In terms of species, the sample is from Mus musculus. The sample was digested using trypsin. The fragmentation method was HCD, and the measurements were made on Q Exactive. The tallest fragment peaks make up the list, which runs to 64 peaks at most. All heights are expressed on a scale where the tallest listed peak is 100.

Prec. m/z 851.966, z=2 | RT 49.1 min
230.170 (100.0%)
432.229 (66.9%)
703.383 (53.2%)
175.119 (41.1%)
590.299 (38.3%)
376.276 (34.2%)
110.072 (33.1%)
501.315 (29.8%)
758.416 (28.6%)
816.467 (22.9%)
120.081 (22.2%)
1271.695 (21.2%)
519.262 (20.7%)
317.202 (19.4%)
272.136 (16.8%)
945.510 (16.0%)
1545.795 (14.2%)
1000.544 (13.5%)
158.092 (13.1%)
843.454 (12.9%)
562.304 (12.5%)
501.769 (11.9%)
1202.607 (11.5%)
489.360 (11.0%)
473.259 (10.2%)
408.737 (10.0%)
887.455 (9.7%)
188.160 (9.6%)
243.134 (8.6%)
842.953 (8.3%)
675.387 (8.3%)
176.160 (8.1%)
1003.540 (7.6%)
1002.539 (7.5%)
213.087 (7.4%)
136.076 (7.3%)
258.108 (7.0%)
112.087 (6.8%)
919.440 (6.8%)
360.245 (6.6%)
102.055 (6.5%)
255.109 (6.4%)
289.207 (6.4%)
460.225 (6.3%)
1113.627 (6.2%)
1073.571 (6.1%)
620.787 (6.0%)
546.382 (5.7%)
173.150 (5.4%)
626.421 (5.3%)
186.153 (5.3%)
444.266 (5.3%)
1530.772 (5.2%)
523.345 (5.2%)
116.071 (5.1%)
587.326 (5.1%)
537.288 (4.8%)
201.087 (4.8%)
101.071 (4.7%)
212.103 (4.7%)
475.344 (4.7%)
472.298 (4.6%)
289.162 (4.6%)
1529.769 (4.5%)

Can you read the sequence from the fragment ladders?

The neutral mass calculated from the precursor m/z 851.966 and charge 2+ is 1701.917 Da.

The y ions, taken from the C-terminus, build up from water plus a proton (19.018):
y1 175.119: +156.101 = R
y2 289.162: +114.043 = N
y4 501.315: +212.153 = a gap (could be L/I + V, in either order)
y ion 758.416: +257.101 = a gap (could be A + W, or C(+57.02) + P, or E + Q, in either order)
y ion 887.455: +129.039 = E
y ion 1000.544: +113.089 = L/I
y ion 1113.627: +113.083 = L/I
y ion 1271.695: +158.068 = a gap (could be A + S, or G + T, in either order)
From the final y ion to the whole peptide (MH+): 431.23 = a gap (could be A + M, or D + S, after taking off the terminal +229.16, in either order)

b ladder as read from the N-terminus, with a proton (1.007) as the base:
b1 317.202: +316.195 = S with the terminal +229.16
b2 432.229: +115.027 = D
b3 519.262: +87.033 = S
b4 590.299: +71.037 = A
b5 703.383: +113.084 = L/I
b6 816.467: +113.084 = L/I
b7 945.510: +129.043 = E
b8 1002.539: +57.029 = G
b9 1073.571: +71.032 = A
b10 1202.607: +129.036 = E

That gives [TMT6plex]-SDSALLEGAE<gap 212.153>NR; these steps do not settle the rest. Each L may be isoleucine.

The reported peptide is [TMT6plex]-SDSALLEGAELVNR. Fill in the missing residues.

The gap of 212.153 is LV, calculated 212.152.
Whole peptide: calculated 1701.910 Da, measured 1701.917.

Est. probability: 99%
Peak assignments:
mz,ion
102.055,imm. E
112.087,imm. R-NH3
158.092,y1-NH3
175.119,y1
201.087,internal-AE
230.170,tag ion
243.134,internal-LE
258.108,internal-EGA
272.136,y2-NH3
289.162,y2
289.207,a1
317.202,b1
432.229,b2
501.315,y4
519.262,b3
562.304,a4
590.299,b4
675.387,a5
703.383,b5
758.416,y7
816.467,b6
842.953,precursor-H2O^2
843.454,precursor-NH3^2
887.455,y8
945.510,b7
1000.544,y9
1002.539,b8
1003.540,b8 13C
1073.571,b9
1113.627,y10
1202.607,b10
1271.695,y12